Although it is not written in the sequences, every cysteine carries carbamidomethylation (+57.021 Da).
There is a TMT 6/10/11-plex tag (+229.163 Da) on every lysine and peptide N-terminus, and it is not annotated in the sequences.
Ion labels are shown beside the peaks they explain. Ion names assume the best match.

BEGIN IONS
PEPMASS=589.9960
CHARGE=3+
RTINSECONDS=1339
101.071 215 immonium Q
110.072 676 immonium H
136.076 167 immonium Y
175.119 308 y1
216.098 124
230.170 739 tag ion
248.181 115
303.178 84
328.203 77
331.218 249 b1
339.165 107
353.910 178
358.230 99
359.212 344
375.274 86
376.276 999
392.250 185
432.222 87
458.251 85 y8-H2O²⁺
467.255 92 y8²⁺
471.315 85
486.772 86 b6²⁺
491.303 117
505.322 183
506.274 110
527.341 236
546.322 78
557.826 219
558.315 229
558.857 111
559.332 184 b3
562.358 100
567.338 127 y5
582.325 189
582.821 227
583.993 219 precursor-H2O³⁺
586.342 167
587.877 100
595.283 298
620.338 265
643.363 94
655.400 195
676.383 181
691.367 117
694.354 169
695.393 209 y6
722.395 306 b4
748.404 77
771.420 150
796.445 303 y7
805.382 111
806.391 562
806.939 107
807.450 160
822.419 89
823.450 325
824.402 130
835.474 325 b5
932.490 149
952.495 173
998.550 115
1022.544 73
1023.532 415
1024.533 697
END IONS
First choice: TVEYLHTQGVVHR (confidence 99%)
Modifications: only the fixed ones; Chemical formula: C76[13C]4H127N22[15N]O22; Error: +1.8 ppm; Share of listed intensity explained: 32%; Organism: Rattus norvegicus; Neutral mass: 1766.966 Da

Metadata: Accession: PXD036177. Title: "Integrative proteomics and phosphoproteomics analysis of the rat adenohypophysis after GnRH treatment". Sample species: Rattus norvegicus. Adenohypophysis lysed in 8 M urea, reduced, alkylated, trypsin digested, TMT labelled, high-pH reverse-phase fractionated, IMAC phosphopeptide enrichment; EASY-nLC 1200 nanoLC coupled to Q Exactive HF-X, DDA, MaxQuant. Conditions of this sample: material: adenohypophysis; multiplexed conditions: negative control and GnRH (gonadorelin) treated. Protein cleavage by trypsin. The peptide ions were fragmented by HCD.